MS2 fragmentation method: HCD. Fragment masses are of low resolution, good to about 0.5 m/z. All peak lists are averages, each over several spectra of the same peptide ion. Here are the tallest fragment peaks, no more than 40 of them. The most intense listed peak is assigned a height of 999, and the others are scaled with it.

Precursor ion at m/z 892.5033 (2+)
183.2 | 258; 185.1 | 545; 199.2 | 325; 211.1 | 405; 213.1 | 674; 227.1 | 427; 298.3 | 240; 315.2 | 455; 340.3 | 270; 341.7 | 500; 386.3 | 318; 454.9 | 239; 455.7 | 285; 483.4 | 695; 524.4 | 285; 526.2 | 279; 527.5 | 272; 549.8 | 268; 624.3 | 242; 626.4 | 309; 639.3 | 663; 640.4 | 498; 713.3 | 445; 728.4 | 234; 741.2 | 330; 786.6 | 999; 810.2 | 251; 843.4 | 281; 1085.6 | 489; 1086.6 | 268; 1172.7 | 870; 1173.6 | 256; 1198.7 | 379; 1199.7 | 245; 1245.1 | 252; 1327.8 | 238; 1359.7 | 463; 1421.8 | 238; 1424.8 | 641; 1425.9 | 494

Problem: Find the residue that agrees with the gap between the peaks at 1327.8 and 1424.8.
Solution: It works out to 97.0, which fits proline (P) (residue mass 97.1).

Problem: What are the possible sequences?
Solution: VLFPEIDALFGVPAPAK, probability 99%

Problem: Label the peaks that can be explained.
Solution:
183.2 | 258 [unknown]; 185.1 | 545 [a2]; 199.2 | 325 [unknown]; 211.1 | 405 [unknown]; 213.1 | 674 [b2]; 227.1 | 427 [unknown]; 298.3 | 240 [unknown]; 315.2 | 455 [y3]; 340.3 | 270 [unknown]; 341.7 | 500 [unknown]; 386.3 | 318 [y4]; 454.9 | 239 [unknown]; 455.7 | 285 [unknown]; 483.4 | 695 [y5]; 524.4 | 285 [unknown]; 526.2 | 279 [unknown]; 527.5 | 272 [unknown]; 549.8 | 268 [unknown]; 624.3 | 242 [unknown]; 626.4 | 309 [unknown]; 639.3 | 663 [y7]; 640.4 | 498 [unknown]; 713.3 | 445 [y14 2+]; 728.4 | 234 [unknown]; 741.2 | 330 [unknown]; 786.6 | 999 [y8 or y15 2+]; 810.2 | 251 [unknown]; 843.4 | 281 [y16 2+]; 1085.6 | 489 [y11]; 1086.6 | 268 [y11 isotope]; 1172.7 | 870 [unknown]; 1173.6 | 256 [unknown]; 1198.7 | 379 [y12]; 1199.7 | 245 [y12 isotope]; 1245.1 | 252 [unknown]; 1327.8 | 238 [y13]; 1359.7 | 463 [unknown]; 1421.8 | 238 [unknown]; 1424.8 | 641 [y14]; 1425.9 | 494 [y14 isotope]

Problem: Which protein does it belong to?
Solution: Multifunctional CCA protein (cca, P06961), residues 205 to 221.

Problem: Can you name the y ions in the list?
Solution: y3, y4, y5, y7, y11, y12, y13, y14 and y16.

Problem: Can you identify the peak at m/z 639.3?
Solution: m/z 639.3 is assigned as y7, that is, the last 7 residues (GVPAPAK), charge 1+.

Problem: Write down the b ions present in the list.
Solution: b2.